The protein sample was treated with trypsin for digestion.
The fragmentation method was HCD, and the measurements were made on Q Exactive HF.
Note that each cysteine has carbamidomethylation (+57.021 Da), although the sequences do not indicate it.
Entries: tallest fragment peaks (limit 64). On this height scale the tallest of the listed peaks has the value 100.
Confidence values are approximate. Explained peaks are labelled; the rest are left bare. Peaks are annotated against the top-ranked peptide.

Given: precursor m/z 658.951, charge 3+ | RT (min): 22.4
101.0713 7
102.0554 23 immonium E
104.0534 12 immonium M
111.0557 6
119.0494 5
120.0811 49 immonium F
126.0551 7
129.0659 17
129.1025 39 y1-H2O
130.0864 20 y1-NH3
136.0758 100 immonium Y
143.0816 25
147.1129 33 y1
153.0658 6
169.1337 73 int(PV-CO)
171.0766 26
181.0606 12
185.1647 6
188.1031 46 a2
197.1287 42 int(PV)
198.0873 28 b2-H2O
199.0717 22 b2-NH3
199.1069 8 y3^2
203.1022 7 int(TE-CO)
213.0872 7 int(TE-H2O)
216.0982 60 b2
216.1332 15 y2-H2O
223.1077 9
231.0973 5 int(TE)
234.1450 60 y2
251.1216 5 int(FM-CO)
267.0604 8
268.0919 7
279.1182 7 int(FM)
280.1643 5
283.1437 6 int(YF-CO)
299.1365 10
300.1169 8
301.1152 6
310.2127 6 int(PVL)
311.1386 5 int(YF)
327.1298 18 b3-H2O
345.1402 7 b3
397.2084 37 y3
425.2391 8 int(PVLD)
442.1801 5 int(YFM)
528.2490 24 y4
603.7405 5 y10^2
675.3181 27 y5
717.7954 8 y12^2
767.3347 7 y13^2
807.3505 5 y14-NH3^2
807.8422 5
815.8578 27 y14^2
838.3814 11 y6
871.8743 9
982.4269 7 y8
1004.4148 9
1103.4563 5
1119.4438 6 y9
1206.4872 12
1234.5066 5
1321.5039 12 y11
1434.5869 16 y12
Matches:
* NTEPVLDSDGSYFMYSK plus a sodium ion in place of a proton (+21.982 Da), site not determined (prob. 90%)
Precursor neutral mass: 1973.831 Da